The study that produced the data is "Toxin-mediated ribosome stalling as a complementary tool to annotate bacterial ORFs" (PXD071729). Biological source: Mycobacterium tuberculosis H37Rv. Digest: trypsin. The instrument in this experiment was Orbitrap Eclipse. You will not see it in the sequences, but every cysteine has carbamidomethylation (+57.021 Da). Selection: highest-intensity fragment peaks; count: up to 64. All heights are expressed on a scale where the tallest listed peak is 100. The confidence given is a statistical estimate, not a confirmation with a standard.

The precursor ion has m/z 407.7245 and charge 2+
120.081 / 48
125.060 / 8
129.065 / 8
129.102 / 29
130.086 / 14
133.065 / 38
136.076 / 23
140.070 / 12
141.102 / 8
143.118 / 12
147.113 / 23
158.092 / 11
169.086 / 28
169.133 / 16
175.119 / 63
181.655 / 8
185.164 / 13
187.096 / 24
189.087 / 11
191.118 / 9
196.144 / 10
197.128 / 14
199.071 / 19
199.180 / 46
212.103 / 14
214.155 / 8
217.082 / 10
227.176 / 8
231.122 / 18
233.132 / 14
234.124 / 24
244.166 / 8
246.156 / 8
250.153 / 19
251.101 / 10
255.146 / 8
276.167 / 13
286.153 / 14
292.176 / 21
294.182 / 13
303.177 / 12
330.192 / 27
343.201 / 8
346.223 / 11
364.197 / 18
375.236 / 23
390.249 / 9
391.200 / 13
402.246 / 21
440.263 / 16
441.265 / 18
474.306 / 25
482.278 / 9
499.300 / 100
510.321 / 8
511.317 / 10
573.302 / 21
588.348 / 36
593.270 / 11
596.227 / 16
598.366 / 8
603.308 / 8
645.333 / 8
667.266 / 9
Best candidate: DTVPVGAR, 99%
Calculated monoisotopic mass: 813.4345 Da | Error: -0.0 ppm | Explained intensity: 26% | Source protein: Probable transcriptional regulatory protein (Rv2989, O53238) | Neutral mass: 813.434 Da
Peak assignments:
175.12: y1 +R
246.16: y2 +A
303.18: y3 +G
402.25: y4 +V
499.30: y5 +P
250.15: y5++
598.37: y6 +V
217.08: b2 +DT
158.09: y1-NH3
286.15: y3-NH3
199.07: b2-H2O
189.09: a2